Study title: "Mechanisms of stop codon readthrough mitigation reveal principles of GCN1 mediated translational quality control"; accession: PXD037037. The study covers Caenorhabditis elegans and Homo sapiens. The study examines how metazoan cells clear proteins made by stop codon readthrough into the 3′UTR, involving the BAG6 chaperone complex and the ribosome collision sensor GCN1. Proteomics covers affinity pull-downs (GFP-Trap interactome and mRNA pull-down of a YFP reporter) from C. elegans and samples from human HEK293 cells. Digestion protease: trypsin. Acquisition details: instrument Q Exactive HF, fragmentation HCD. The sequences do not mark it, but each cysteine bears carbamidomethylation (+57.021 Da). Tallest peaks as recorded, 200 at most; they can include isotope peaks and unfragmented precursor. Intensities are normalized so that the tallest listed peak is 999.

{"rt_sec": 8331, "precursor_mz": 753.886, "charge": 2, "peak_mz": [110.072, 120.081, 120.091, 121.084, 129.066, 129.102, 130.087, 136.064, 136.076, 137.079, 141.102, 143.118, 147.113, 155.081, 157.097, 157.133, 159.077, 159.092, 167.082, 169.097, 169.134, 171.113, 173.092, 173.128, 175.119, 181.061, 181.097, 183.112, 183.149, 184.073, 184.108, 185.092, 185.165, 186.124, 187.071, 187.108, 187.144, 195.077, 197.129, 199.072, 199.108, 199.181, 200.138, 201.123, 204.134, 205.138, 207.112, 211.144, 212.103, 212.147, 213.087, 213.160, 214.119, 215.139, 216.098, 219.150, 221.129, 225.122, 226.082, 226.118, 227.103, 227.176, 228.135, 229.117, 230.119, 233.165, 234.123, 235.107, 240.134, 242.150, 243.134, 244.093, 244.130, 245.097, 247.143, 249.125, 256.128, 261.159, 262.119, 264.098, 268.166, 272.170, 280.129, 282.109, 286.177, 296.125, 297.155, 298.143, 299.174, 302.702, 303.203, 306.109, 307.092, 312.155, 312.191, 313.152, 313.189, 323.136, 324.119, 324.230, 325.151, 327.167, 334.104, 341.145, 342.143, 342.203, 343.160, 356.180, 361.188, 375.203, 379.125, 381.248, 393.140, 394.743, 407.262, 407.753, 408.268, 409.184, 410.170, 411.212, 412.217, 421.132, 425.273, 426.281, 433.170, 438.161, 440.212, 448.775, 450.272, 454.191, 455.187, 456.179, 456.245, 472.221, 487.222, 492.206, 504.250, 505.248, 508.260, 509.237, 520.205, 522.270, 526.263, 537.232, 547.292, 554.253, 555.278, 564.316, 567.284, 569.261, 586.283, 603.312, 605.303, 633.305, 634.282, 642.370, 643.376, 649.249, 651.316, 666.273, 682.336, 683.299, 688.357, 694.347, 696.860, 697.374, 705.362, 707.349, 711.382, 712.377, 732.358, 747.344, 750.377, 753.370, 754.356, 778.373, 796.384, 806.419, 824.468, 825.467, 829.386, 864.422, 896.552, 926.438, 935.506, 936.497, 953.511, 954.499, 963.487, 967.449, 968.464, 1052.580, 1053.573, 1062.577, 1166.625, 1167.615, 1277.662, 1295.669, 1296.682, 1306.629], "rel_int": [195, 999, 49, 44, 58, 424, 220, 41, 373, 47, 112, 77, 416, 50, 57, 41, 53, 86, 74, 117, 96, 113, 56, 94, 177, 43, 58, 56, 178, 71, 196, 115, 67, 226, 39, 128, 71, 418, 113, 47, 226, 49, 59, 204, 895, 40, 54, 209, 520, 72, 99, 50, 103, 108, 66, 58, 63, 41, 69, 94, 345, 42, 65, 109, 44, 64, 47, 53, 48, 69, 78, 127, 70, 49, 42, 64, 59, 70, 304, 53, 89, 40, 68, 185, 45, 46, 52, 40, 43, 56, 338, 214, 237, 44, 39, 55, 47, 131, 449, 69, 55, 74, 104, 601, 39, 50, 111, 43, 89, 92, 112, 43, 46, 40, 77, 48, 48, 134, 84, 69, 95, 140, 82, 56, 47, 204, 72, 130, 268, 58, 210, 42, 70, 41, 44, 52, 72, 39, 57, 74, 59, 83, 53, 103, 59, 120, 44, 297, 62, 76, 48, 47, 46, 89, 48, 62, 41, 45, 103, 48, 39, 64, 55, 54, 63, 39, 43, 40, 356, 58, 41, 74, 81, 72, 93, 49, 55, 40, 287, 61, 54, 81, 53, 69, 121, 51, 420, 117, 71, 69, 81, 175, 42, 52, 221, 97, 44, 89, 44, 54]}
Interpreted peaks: 120.081 is Imm-F, 121.084 is Imm-F M+1, 129.102 is y1-H2O, 130.087 is y1-NH3, 147.113 is y1, 157.097 is int. VG, 184.108 is a2, 186.124 is y2-H2O, 187.108 is y2-NH3, 195.077 is b2-NH3, 199.108 is int. PE-CO, 201.123 is int. VE-CO, 204.134 is y2, 205.138 is y2 M+1, 212.103 is b2, 214.119 is int. NV, 215.139 is int. EL-CO, 216.098 is int. EN-CO, 219.150 is int. FV-CO, 225.122 is int. EL-H2O, 226.082 is int. EN-H2O, 227.103 is int. PE, 229.117 is int. VE, 230.119 is int. VE M+1, 233.165 is int. LF-CO, 234.123 is int. FN-CO, 243.134 is int. EL, 244.093 is int. EN, 245.097 is int. EN M+1, 247.143 is int. FV, 261.159 is int. LF, 262.119 is int. FN, 286.177 is y3-NH3, 303.203 is y3, 313.152 is a3, 323.136 is b3-H2O, 324.119 is b3-NH3, 325.151 is int. ENV-H2O, 341.145 is b3, 342.203 is int. VEL, 343.160 is int. ENV, 361.188 is int. NFV, 375.203 is int. LFN, 438.161 is b4-NH3, 440.212 is int. PENV, 450.272 is y4, 455.187 is b4, 456.245 is int. NVEL, 504.250 is int. ELFN, 522.270 is int. LFNF, 526.263 is a5, 537.232 is b5-NH3, 547.292 is y5-NH3, 554.253 is b5, 564.316 is y5, 569.261 is int. PENVE, 666.273 is b6-NH3, 683.299 is b6, 696.860 is y12++, 711.382 is y6, 778.373 is b7-H2O, 796.384 is b7, 824.468 is y7, 825.467 is y7 M+1, 935.506 is y8-H2O, 953.511 is y8, 1052.580 is y9, 1166.625 is y10, 1277.662 is y11-H2O, 1295.669 is y11, 1296.682 is y11 M+1
Peptide call: NPENVELFNFVGK (0.99)
Formula: C69H103N17O21
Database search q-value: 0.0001
Organism: Caenorhabditis elegans